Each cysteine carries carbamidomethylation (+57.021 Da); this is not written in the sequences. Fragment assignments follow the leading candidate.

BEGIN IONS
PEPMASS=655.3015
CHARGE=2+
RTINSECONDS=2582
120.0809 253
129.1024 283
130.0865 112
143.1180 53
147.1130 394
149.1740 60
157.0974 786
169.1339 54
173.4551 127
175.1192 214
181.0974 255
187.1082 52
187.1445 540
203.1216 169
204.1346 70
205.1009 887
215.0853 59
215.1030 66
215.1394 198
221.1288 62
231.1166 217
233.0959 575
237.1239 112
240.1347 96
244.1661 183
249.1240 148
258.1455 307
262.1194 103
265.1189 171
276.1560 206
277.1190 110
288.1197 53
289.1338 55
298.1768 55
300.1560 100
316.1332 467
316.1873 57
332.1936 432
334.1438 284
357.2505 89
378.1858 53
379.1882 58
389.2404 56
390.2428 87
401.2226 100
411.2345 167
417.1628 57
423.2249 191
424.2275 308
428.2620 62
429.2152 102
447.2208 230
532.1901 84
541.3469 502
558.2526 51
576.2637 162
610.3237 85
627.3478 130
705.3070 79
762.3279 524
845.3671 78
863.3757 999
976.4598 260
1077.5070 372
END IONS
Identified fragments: 129.1024 y1-H2O, 130.0865 y1-NH3, 147.1130 y1, 187.1445 internal TI-CO, 205.1009 a2, 215.0853 b2-H2O, 215.1394 internal TI, 233.0959 b2, 258.1455 y2-NH3, 288.1197 internal TGE, 298.1768 internal TIT-H2O, 316.1332 b3-H2O, 316.1873 internal TIT, 332.1936 y3, 334.1438 b3, 417.1628 internal TGEE, 429.2152 b4-H2O, 558.2526 y5-H2O, 576.2637 y5, 705.3070 y6, 762.3279 y7, 845.3671 b8-H2O, 863.3757 b8, 976.4598 y9, 1077.5070 y10
Potential peptides:
1) TMTITGEEDGQK (prob. 99%)
Calculated mass: 1308.5867 Da
Precursor error: +1.3 ppm
Share of listed intensity explained: 56%
Bonds covered: 8 of 11
Source protein: MORN repeat protein (HMPREF0397_1172, D5RD87)
Location: 196-207
Protein's organism: Fusobacterium nucleatum
Observed mass: 1308.588 Da

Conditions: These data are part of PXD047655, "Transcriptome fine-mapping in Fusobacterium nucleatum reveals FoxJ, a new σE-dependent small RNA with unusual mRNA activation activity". The sample originates from Fusobacterium nucleatum subsp. nucleatum ATCC 23726. Conditions of this sample: strain: ATCC 23726; material: cells; genome: NZ_CP028109.1. The proteins were cleaved with trypsin. The mass spectrometer used was Orbitrap Fusion, with HCD as the fragmentation method.